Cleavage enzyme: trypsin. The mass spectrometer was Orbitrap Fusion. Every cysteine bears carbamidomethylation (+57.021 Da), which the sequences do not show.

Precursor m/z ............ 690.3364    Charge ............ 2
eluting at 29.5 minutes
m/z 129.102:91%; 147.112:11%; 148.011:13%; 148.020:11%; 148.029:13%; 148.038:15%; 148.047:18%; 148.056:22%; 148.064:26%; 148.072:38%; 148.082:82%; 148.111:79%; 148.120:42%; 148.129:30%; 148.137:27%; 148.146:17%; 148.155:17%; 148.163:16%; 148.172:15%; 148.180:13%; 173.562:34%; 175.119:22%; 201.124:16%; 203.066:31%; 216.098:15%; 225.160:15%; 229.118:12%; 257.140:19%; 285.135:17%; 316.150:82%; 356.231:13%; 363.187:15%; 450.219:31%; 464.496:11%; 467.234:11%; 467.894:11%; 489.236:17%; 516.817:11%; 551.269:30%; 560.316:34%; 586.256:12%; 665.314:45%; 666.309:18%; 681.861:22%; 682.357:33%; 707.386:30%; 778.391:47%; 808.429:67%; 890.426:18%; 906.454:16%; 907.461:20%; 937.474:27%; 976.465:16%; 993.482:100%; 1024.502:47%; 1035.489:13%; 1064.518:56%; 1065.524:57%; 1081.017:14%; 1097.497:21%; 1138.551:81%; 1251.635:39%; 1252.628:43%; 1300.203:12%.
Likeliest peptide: SDLASQLNTSSEK - 99%
PTMs: none | Calculated mass: 1378.6576 Da | Explained intensity: 33% | Bonds covered: 10 of 12 | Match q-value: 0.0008 | Observed mass: 1378.658 Da
Assignments: 993.482 -> y9; 129.102 -> y1-H2O; 316.150 -> b3; 1065.524 -> y10 isotope; 1064.518 -> y10; 778.391 -> y7; 665.314 -> y6; 203.066 -> b2; 450.219 -> y4; 551.269 -> y5; 906.454 -> y8; 976.465 -> y9-NH3; 363.187 -> y3; 147.112 -> y1